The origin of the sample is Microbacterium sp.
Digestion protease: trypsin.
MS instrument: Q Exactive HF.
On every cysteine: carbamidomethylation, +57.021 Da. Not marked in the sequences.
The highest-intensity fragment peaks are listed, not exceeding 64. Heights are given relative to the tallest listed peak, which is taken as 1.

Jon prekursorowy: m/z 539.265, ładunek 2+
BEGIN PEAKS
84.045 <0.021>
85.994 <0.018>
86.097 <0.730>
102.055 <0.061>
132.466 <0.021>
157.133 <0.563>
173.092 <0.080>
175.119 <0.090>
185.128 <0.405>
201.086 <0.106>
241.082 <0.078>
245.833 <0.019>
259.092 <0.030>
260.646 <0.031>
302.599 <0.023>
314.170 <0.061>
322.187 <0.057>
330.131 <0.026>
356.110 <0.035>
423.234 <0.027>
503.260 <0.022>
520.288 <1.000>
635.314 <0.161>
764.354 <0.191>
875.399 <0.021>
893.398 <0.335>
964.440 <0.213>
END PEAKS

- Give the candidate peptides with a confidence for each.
  LAEEDPTFR (confidence 99%)

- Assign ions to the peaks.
  84.05 is Imm-E-H2O, 86.10 is Imm-L/I, 102.06 is Imm-E, 157.13 is a2, 173.09 is int. AE-CO, 175.12 is y1, 185.13 is b2, 201.09 is int. AE, 241.08 is int. EE-H2O, 259.09 is int. EE, 260.65 is y4++, 314.17 is b3, 322.19 is y2, 330.13 is int. AEE, 423.23 is y3, 503.26 is y4-NH3, 520.29 is y4, 635.31 is y5, 764.35 is y6, 893.40 is y7, 964.44 is y8

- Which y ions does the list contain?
  y1, y2, y3, y4, y5, y6, y7 and y8.

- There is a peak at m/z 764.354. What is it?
  The signal at m/z 764.354 is annotated y6: the last 6 residues (EDPTFR), charge 1+.

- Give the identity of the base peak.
  It is y4 at m/z 520.288: the last 4 residues (PTFR), charge 1+.

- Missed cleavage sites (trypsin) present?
  Zero missed sites.